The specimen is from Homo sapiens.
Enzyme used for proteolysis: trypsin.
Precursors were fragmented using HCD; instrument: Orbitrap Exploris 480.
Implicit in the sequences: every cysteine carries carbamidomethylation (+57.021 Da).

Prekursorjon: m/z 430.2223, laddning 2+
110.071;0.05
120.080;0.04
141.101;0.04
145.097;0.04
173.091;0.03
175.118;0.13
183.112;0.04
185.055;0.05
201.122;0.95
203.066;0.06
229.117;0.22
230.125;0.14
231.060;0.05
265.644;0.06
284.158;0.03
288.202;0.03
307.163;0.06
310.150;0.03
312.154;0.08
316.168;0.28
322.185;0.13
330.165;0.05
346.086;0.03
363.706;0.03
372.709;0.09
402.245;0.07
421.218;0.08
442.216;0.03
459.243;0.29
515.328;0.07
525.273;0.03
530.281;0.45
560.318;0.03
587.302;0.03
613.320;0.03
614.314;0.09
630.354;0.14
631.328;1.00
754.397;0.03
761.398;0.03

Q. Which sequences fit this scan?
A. DLTAHFR
ID confidence: 99%
Could also be: none

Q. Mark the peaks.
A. y1 = 175.118, y2 = 322.185, y3 = 459.243, y4 = 530.281, y4++ = 265.644, y5 = 631.328, y5++ = 316.168, y6++ = 372.709, b2 = 229.117, b3 = 330.165, y3-NH3 = 442.216, y5-H2O = 613.320, y5-H2O++ = 307.163, y6-H2O++ = 363.706, b3-H2O = 312.154, a2 = 201.122, p-H2O++ = 421.218, internal TA-CO = 145.097, internal TA = 173.091, internal TAH = 310.150, imm. H = 110.071, imm. F = 120.080

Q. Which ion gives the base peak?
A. That's y5 at m/z 631.328, in other words the last 5 residues (TAHFR), charge 1+.

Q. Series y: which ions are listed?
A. y1, y2, y3, y4, y5 and y6.